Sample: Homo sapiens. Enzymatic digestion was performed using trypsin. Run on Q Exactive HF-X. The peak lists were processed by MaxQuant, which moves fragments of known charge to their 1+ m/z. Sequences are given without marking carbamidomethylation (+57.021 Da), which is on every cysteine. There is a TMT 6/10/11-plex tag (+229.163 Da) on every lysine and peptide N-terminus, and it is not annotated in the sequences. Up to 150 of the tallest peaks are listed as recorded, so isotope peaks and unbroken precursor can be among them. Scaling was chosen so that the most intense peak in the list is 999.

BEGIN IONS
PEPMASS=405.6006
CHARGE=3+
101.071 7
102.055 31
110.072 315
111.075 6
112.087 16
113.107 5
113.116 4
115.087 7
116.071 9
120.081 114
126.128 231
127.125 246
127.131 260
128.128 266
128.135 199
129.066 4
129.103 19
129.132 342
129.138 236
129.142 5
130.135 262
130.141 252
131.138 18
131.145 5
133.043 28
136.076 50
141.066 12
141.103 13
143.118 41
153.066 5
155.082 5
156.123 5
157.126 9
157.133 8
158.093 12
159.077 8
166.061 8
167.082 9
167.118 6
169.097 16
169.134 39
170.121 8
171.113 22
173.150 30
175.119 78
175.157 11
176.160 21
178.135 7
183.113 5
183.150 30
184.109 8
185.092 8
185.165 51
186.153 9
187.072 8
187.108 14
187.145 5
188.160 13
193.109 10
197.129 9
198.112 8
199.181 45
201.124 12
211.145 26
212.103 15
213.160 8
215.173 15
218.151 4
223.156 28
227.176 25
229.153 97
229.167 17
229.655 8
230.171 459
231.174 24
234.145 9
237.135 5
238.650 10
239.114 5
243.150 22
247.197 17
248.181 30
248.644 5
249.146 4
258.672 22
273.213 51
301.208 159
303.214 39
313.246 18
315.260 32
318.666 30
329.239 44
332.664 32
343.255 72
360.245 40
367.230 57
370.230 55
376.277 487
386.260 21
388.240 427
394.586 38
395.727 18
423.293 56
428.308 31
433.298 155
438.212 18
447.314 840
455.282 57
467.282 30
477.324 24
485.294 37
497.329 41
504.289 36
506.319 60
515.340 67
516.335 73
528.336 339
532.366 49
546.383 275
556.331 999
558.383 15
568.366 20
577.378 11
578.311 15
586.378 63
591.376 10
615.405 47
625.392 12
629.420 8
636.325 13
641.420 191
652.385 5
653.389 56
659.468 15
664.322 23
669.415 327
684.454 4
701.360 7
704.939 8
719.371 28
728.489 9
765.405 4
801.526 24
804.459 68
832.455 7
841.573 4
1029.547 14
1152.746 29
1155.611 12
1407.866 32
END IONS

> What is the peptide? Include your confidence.
ASPALVAK
Reliability: confident, 99%

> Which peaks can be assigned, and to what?
reporter 126.128
reporter 127.125
reporter 127.131
reporter 128.128
reporter 128.135
reporter 129.132
reporter 129.138
reporter 129.142
reporter 130.135
reporter 130.141
reporter 131.138
reporter 131.145
int(PA-28) 141.103
int(VA-28) 143.118
int(SP-18) 167.082
int(PA) 169.097
int(VA) 171.113
int(SP) 185.092
int(LV-28) 185.165
int(LV) 213.160
intact tag 230.171
intact tag M+1 231.174
a1 273.213
b1 301.208
a2 360.245
b2-18 370.230
y1 376.277
b2 388.240
y2 447.314
b3-18 467.282
b3 485.294
a4 528.336
y3 546.383
b4 556.331
a5 641.420
y4 659.468
b5 669.415